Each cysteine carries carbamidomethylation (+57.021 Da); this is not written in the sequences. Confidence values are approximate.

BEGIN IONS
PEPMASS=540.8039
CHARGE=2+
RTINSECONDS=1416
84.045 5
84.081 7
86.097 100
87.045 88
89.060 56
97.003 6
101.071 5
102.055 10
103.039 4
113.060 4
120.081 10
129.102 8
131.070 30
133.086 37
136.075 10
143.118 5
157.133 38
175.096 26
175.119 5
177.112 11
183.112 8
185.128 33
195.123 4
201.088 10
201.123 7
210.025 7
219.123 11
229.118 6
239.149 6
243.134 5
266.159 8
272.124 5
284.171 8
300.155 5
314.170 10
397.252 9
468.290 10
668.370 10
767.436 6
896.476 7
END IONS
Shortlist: {"LAEVEAALEK(+8.01)": "secure"}
Chemical formula: C41[13C]6H81N9[15N]2O17; Calculated mass: 1079.5954 Da; Mass error: -2.0 ppm; Backbone bonds with an ion: 6 of 9; Source protein: Plectin (Plec, Q9QXS1); Position in protein: 1507-1516; Taxon: Mus musculus; Observed mass: 1079.593 Da
Assignments:
- y2, 284.171
- y3, 397.252
- y4, 468.290
- y6, 668.370
- y7, 767.436
- y8, 896.476
- b2, 185.128
- b3, 314.170
- y2-H2O, 266.159
- a2, 157.133
- internal EAA, 272.124
- internal AEV, 300.155
- Imm-E-H2O, 84.045
- Imm-L/I, 86.097
- Imm-E, 102.055

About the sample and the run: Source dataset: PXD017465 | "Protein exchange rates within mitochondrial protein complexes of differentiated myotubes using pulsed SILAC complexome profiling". The sample is from Mus musculus. Mitochondria isolated, digitonin-solubilised, blue native PAGE, 48 gel slices, in-gel trypsin digestion, LC-MS/MS on Q Exactive, MaxQuant iBAQ. Conditions of this sample: strain: C2C12; material: differentiated myotubes, mitochondrial fraction; treatment: pulsed SILAC heavy arginine and lysine; time: 6 hours labelling. The digestion used trypsin. The fragmentation method was HCD, and the measurements were made on Q Exactive.